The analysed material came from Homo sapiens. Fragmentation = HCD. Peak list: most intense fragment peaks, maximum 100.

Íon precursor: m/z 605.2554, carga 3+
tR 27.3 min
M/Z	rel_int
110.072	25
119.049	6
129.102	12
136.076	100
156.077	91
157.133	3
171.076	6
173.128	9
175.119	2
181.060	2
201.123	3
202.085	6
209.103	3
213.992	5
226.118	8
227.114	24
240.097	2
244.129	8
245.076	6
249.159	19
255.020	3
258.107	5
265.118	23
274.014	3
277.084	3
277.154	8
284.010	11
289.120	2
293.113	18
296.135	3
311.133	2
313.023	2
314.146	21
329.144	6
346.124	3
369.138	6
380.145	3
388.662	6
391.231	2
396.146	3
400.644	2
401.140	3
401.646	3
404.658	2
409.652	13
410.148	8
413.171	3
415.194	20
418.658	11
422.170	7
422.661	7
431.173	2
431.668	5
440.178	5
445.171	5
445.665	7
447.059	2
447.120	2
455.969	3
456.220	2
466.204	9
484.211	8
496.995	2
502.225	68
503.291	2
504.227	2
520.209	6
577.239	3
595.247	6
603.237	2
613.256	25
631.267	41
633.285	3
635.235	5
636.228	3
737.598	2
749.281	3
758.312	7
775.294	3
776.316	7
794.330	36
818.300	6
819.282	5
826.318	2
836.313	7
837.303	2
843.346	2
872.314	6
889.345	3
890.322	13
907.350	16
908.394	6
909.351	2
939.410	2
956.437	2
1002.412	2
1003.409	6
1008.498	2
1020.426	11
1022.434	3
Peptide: DKM(ox)EDNSALYESTSAH
Estimated probability: 98%
Modified residues: oxidation on M3
Precursor error: -1.6 ppm
Intensity explained: 76%
Species: Homo sapiens
Precursor neutral mass: 1812.744 Da
Fragment assignments: y(1) 156.077; y(2) 227.114; y(3) 314.146; y(4) 415.194; y(5) 502.225; y(6) 631.267; y(7) 794.330; b(2) 244.129; b(4) 520.209; b(5) 635.235; b(6) 749.281; b(7) 836.313; b(7)^2 418.658; b(8) 907.350; b(9) 1020.426; y(2)-H2O 209.103; y(3)-H2O 296.135; y(5)-H2O 484.211; y(6)-H2O 613.256; y(7)-H2O 776.316; y(7)-H2O^2 388.662; b(2)-H2O 226.118; b(7)-H2O 818.300; b(7)-NH3 819.282; b(7)-H2O^2 409.652; b(7)-NH3^2 410.148; b(8)-CH4SO 843.346; b(8)-H2O 889.345; b(8)-NH3 890.322; b(8)-H2O^2 445.171; b(8)-NH3^2 445.665; b(9)-CH4SO 956.437; b(9)-H2O 1002.412; b(9)-NH3 1003.409; internal ED 245.076; internal LY-CO 249.159; internal YE-CO 265.118; internal M(ox)E 277.084; internal LY 277.154; internal YE 293.113; internal YES 380.145; imm. H 110.072; imm. Y 136.076